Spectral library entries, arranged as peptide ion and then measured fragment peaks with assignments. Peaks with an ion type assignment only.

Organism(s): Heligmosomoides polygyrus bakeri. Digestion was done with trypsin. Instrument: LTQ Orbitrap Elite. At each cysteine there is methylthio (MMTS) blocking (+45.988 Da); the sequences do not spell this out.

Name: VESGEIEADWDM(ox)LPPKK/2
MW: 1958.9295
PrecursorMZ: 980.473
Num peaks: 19
201.123 15 a2
229.118 24 b2
274.103 21 internal ESG
316.149 6 b3
323.207 15 internal PPK
372.261 11 y3
387.189 11 internal SGEI
403.147 10 internal ESGE
469.313 100 y4
474.221 7 a5
484.203 7 b5-H2O
502.215 30 b5
615.301 12 b6
866.418 30 y15++
948.473 24 p-CH4SO++
1145.562 26 y9
1216.598 38 y10
1345.643 57 y11
1458.727 23 y12
How sure: 0.98

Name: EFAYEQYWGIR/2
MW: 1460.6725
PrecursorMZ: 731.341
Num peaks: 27
102.053 7 a1
120.080 28 immonium F
136.075 85 immonium Y
159.091 39 immonium W
175.119 22 y1
207.113 21 internal AY-CO
235.107 12 internal AY
249.123 100 a2
259.109 21 b2-H2O
265.118 7 internal YE-CO
277.120 65 b2
293.114 19 internal YE
330.145 24 b3-H2O
345.222 45 y3
348.156 35 b3
364.150 7 internal AYE
421.172 9 internal YEQ
493.208 12 b4-H2O
531.305 38 y4
622.257 5 b5-H2O
694.368 43 y5
805.402 8 y6-NH3
822.427 64 y6
933.451 10 y7-H2O
951.468 88 y7
1114.531 65 y8
1185.571 60 y9
How sure: 0.99